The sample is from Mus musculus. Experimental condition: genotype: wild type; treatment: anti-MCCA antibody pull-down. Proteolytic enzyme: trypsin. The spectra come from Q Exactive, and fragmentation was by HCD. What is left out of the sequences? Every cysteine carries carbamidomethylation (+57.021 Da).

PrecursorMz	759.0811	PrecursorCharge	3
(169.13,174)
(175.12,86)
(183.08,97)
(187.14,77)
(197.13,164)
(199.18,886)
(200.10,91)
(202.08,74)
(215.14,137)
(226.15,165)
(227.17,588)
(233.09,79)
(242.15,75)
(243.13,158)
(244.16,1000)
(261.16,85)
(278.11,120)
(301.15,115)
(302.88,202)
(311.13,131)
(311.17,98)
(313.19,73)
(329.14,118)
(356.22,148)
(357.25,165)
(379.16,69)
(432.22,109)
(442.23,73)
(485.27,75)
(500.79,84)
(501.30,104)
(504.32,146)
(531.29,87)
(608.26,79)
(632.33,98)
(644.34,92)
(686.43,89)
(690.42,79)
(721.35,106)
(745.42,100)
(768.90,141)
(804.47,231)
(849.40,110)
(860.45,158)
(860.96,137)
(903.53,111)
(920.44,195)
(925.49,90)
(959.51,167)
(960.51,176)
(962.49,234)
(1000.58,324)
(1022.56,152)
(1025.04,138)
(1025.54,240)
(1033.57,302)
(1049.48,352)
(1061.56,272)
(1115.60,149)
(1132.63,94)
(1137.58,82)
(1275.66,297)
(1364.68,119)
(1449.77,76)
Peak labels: none
Matches: no peptide assigned